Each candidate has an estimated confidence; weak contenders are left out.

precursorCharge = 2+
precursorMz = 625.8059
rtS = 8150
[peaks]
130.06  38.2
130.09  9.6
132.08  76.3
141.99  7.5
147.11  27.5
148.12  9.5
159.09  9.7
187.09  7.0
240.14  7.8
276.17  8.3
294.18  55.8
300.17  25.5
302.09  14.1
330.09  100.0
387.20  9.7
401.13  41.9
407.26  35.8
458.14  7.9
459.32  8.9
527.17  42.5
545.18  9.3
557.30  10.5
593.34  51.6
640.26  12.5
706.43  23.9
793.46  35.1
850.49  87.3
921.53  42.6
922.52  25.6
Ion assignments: 147.11 y1; 294.18 y2; 407.26 y3; 593.34 y4; 706.43 y5; 793.46 y6; 850.49 y7; 921.53 y8; 330.09 b2; 401.13 b3; 458.14 b4; 545.18 b5; 130.09 y1-NH3; 527.17 b5-H2O; 640.26 b6-H2O; 302.09 a2; 300.17 int. LW; 387.20 int. SLW; 159.09 Imm-W
Match: C[+39.9949]WAGSLWLFK (prob. 0.75)

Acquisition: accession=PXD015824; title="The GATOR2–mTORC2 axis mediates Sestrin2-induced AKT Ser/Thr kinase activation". The origin of the sample is Homo sapiens. Sample details: strain: HepG2; material: cell lysate; extract: anti-Flag pull-down; time: 24 h after adenovirus. Protease used: trypsin. Mass spectrometer Orbitrap Fusion, fragmentation HCD.